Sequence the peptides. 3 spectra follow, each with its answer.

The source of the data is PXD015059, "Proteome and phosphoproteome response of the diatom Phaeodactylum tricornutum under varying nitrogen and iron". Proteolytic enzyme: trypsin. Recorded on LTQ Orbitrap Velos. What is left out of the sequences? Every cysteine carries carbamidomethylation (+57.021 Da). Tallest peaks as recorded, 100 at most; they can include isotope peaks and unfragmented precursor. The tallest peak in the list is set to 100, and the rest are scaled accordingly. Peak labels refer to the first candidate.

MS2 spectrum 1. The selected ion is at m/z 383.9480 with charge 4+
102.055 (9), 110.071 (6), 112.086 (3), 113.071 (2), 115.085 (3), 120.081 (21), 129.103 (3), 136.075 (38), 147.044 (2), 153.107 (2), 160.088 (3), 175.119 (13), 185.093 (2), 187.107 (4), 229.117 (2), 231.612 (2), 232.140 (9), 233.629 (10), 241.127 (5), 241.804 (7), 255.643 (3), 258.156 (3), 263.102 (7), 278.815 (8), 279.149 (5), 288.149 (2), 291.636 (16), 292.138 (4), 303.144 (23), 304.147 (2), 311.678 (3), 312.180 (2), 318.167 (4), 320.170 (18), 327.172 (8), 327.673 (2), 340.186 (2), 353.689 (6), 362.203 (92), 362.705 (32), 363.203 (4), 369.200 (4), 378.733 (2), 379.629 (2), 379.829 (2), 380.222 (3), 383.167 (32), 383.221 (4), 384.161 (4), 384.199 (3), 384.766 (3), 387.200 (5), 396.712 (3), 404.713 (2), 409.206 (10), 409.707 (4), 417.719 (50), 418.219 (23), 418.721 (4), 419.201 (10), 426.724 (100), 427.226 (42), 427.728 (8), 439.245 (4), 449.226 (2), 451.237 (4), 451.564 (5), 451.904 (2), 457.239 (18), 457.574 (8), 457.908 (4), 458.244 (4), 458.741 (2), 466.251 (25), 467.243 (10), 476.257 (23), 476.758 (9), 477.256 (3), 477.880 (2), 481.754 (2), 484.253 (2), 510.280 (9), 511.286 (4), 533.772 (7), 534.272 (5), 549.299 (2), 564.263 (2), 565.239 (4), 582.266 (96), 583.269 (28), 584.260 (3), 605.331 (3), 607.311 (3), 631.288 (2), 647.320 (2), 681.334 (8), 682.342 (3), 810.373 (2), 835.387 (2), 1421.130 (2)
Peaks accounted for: 175.119 = y1 | 232.140 = y2 | 369.200 = y3 | 466.251 = y4 | 233.629 = y4++ | 311.678 = y5++ | 362.203 = y6++ | 241.804 = y6+++ | 426.724 = y7++ | 476.257 = y8++ | 533.772 = y9++ | 607.311 = y10++ | 457.239 = y11+++ | 320.170 = b2 | 467.243 = b3 | 582.266 = b4 | 291.636 = b4++ | 681.334 = b5 | 810.373 = b6 | 605.331 = y5-NH3 | 353.689 = y6-NH3++ | 417.719 = y7-H2O++ | 303.144 = b2-NH3 | 449.226 = b3-H2O | 565.239 = b4-NH3 | 439.245 = a3 | 229.117 = internal VE | 258.156 = internal TR | 263.102 = internal FD | 292.138 = internal PHG | 387.200 = internal ETR | 419.201 = internal RFD | 484.253 = internal ETRP | 102.055 = immonium E | 110.071 = immonium H | 112.086 = immonium R-NH3 | 120.081 = immonium F | 136.075 = immonium Y | 304.147 = b2-NH3 isotope | 312.180 = y5++ isotope | 362.705 = y6++ isotope | 363.203 = y6++ 2nd isotope | 418.219 = y7-H2O++ isotope | 418.721 = y7-H2O++ 2nd isotope | 427.226 = y7++ isotope | 427.728 = y7++ 2nd isotope | 457.574 = y11+++ isotope | 457.908 = y11+++ 2nd isotope | 458.244 = y11+++ 3rd isotope | 476.758 = y8++ isotope | 477.256 = y8++ 2nd isotope | 534.272 = y9++ isotope | 583.269 = b4 isotope | 682.342 = b5 isotope
Peptide: YRFDVETRPHGR (99%)
Mass error: -1.0 ppm; Share of listed intensity explained: 82%; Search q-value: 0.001

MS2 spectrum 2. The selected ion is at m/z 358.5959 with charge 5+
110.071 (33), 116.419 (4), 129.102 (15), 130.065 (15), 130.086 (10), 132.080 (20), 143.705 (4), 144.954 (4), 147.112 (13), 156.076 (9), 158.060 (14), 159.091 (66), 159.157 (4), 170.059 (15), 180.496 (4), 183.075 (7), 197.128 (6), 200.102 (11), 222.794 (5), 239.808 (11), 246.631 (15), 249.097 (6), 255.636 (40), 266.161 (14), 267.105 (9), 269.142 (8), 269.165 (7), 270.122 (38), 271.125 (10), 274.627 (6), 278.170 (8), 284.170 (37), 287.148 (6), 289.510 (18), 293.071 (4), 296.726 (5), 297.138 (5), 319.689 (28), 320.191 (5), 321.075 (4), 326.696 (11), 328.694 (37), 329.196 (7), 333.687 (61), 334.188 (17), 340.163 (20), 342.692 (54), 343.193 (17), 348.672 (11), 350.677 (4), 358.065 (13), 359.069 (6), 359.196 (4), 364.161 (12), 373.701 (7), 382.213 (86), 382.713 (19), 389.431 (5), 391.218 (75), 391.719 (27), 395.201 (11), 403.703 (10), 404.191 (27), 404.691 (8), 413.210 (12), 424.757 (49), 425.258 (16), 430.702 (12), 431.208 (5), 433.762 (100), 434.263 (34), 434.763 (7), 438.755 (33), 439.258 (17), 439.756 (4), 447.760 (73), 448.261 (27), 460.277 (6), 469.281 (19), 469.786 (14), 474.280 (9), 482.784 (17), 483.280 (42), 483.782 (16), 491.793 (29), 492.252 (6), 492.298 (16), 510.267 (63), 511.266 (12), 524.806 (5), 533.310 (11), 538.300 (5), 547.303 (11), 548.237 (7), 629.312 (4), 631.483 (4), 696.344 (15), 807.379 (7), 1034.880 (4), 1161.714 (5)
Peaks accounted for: 147.112 = y1 | 284.170 = y2 | 413.210 = y3 | 510.267 = y4 | 255.636 = y4++ | 696.344 = y5 | 348.672 = y5++ | 278.170 = b4++ | 342.692 = b5++ | 391.218 = b6++ | 447.760 = b7++ | 483.280 = b8++ | 547.303 = b9++ | 129.102 = y1-H2O | 130.086 = y1-NH3 | 266.161 = y2-H2O | 395.201 = y3-H2O | 492.252 = y4-H2O | 246.631 = y4-H2O++ | 340.163 = y5-NH3++ | 807.379 = y6-NH3 | 403.703 = y6-H2O++ | 404.191 = y6-NH3++ | 269.165 = b4-H2O++ | 333.687 = b5-H2O++ | 438.755 = b7-H2O++ | 200.102 = internal AQ | 249.097 = internal EH-H2O | 267.105 = internal EH | 364.161 = internal PEH | 110.071 = immonium H | 159.091 = immonium W | 334.188 = b5-H2O++ isotope | 343.193 = b5++ isotope | 391.719 = b6++ isotope | 404.691 = y6-NH3++ isotope | 439.258 = b7-H2O++ isotope | 439.756 = b7-H2O++ 2nd isotope | 448.261 = b7++ isotope | 483.782 = b8++ isotope | 511.266 = y4 isotope
Peptide: EIRREPLAQWPEHK (99%)
Mass error: +0.0 ppm; Share of listed intensity explained: 54%; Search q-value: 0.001

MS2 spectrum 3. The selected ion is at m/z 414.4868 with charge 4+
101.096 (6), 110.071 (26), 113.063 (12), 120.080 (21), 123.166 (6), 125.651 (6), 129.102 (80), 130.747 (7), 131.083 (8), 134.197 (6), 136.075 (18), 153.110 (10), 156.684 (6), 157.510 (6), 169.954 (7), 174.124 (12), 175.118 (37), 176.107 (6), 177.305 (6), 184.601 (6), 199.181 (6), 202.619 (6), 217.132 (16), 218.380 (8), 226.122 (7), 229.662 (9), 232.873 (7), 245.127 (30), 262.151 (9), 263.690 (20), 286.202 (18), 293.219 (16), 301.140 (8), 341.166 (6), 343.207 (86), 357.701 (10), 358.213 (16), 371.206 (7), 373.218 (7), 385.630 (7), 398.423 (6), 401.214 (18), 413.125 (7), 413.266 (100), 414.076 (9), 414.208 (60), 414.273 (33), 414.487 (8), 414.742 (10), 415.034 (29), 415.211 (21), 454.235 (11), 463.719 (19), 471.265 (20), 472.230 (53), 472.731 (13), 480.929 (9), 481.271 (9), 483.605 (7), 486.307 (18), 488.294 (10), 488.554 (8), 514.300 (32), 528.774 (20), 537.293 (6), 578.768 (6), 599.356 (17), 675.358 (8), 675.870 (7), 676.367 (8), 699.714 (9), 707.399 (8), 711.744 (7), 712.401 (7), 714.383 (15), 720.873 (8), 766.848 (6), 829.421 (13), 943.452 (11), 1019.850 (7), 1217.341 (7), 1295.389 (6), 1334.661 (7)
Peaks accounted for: 175.118 = y1 | 343.207 = y3 | 471.265 = y4 | 599.356 = y5 | 714.383 = y6 | 357.701 = y6++ | 829.421 = y7 | 943.452 = y8 | 472.230 = y8++ | 528.774 = y9++ | 486.307 = b4 | 454.235 = y4-NH3 | 463.719 = y8-NH3++ | 414.487 = parent++++ | 358.213 = internal PFL | 120.080 = immonium F | 414.742 = parent++++ isotope | 472.731 = y8++ isotope
Peptide: IKPFLINDDKQPAR (99%)
Mass error: -1.3 ppm; Share of listed intensity explained: 31%; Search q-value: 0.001